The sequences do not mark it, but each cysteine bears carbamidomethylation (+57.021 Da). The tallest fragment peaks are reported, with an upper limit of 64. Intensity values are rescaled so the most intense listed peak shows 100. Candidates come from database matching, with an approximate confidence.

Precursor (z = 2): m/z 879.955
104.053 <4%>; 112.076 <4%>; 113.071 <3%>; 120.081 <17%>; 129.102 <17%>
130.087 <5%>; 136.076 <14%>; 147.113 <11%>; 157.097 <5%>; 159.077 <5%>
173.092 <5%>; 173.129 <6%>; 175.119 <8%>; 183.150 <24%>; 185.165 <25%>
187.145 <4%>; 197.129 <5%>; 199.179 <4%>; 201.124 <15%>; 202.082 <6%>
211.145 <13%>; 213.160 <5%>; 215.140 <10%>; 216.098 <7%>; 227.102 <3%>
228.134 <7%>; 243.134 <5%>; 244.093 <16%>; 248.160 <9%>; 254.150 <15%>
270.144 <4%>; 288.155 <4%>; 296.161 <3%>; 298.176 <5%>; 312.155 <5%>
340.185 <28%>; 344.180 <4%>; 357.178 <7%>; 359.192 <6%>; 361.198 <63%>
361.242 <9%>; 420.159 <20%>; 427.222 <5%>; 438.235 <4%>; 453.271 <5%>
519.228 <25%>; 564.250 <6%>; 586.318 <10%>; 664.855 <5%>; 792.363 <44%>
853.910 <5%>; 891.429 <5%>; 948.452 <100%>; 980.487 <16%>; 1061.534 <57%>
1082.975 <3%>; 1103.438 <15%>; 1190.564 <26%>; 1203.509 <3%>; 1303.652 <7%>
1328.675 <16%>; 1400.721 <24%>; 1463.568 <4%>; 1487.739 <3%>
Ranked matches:
  ASISPIEIGVGGTTDWR (0.99)
Monoisotopic mass: 1757.8948 Da
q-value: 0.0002
Protein: Protein transport protein SEC23 (Tb08.10J17.780, Q580Y6)
Measured neutral mass: 1757.895 Da
Order not shown by the fragments: A1-S2, G11-D15
Peak annotations: 948.452 (y9), 361.198 (y2), 1061.534 (y10), 792.363 (y7), 340.185 (int PIE), 1190.564 (y11), 183.150 (int PI-CO), 1400.721 (y13), 129.102 (int GV-CO), 254.150 (b3-H2O), 201.124 (int SI), 211.145 (int PI), 215.140 (int IE-CO), 175.119 (y1), 216.098 (int GGT), 1303.652 (y12), 173.129 (int SI-CO), 359.192 (b4), 453.271 (int PIEI), 243.134 (int IE), 891.429 (y8), 159.077 (b2), 298.176 (int ISP), 157.097 (int GV), 438.235 (b5-H2O), 288.155 (int SIS), 270.144 (int SIS-H2O), 1487.739 (y14)

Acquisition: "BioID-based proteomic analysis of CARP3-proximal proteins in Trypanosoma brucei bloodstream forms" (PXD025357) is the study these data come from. The sample was prepared from Trypanosoma brucei. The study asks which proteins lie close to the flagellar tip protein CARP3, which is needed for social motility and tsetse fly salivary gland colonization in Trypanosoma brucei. Sample conditions: material: cells; time: bloodstream form. Enzyme: trypsin. The measurements were made on Q Exactive. Fragment peaks have been charge-reduced to 1+ wherever their charge could be determined.